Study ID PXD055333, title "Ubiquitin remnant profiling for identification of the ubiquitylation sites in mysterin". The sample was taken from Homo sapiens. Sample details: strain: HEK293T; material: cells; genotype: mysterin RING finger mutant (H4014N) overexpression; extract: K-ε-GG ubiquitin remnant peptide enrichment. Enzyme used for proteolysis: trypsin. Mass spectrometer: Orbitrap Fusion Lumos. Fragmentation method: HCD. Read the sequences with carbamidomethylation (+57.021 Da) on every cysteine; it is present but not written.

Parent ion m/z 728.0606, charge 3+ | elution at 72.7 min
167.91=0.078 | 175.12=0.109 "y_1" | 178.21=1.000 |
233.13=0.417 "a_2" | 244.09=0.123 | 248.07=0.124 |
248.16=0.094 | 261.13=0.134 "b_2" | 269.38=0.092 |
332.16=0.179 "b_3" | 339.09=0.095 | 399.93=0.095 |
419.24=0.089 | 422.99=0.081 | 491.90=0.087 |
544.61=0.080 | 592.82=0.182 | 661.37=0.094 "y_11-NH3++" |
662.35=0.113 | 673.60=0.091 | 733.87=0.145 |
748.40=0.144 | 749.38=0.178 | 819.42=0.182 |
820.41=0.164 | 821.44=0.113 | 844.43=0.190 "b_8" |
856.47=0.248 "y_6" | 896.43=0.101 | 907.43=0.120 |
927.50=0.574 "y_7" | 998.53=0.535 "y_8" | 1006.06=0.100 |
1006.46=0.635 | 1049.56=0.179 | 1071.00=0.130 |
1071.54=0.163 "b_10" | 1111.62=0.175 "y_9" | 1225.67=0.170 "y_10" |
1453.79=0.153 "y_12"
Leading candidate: M[Oxidation]IAGQVLDINLAAEPK[GG]VNR [high]
Calculated mass: 2181.1576 Da; Mass error: +1.1 ppm; Species: Homo sapiens; Order not shown by the fragments: M1-I2, G4-L7, E14-N18